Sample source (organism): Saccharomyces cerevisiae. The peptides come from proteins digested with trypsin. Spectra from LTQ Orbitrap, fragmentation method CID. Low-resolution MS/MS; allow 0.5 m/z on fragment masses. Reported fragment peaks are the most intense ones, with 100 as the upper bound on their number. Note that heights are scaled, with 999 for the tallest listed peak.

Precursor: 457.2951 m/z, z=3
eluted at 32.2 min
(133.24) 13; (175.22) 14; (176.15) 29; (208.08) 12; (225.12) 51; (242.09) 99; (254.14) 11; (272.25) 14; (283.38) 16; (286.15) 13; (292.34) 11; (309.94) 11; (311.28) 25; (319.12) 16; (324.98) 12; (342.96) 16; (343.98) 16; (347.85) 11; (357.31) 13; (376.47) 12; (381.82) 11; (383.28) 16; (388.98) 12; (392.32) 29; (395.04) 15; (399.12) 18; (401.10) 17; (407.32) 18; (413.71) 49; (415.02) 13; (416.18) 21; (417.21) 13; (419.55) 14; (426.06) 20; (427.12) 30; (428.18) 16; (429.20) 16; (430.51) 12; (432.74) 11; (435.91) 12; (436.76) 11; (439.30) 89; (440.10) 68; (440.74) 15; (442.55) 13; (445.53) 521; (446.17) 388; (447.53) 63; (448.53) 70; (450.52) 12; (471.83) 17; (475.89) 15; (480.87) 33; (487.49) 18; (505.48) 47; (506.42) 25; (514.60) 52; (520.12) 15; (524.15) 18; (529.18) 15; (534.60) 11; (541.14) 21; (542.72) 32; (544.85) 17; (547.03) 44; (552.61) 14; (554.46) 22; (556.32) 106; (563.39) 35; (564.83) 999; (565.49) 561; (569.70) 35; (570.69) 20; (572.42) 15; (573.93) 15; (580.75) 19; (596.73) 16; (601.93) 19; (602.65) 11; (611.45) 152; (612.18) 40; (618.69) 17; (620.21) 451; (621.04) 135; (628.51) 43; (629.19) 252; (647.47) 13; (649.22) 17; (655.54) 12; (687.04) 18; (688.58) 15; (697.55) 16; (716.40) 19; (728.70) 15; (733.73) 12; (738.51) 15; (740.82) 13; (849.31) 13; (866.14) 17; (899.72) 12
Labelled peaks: 225.12 = b2-NH3, 242.09 = b2, 392.32 = y4, 480.87 = b8-H2O++, 514.60 = y9++, 556.32 = y10-NH3++ or y10-H2O++, 564.83 = y10++, 629.19 = y11++
Best hit: LQTQVYK(+4.03)LGLAK(+4.03), probability 99%
Monoisotopic mass: 1368.8581 Da
Error: +4.0 ppm
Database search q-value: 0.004
Observed mass: 1368.863 Da
Order not shown by the fragments: Q4-L8, G9-K12